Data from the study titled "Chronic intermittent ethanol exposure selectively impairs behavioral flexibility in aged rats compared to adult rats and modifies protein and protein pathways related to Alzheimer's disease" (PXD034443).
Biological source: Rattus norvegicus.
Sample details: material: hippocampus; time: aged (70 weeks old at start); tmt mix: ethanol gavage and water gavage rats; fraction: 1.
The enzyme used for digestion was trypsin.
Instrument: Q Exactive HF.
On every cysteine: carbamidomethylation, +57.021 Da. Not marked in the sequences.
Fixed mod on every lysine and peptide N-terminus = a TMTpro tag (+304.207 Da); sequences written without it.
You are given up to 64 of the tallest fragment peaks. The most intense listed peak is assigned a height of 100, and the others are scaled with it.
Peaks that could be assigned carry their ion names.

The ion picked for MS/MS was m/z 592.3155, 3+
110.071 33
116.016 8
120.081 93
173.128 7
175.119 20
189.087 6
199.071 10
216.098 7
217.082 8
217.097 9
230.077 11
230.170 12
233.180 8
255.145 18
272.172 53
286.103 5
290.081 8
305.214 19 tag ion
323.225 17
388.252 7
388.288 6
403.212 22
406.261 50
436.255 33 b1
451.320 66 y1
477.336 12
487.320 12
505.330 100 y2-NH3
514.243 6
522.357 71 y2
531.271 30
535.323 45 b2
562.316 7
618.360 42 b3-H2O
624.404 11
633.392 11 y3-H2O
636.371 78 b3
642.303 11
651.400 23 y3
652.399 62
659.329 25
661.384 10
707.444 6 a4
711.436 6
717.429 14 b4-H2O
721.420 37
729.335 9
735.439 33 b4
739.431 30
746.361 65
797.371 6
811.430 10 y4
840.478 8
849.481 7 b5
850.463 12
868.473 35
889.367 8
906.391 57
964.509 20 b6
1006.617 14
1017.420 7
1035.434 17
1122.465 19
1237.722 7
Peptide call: MVTVNDCEAK, probability 99%
Molecular formula: C62[13C]14H129N15[15N]4O24S2
Calculated mass: 1773.9250 Da
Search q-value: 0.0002
Protein: Sodium- and chloride-dependent GABA transporter 3 (Slc6a11, P31647)
Position in protein: 601-610
Organism: Rattus norvegicus
Neutral mass: 1773.925 Da
Stretches of unproven order: none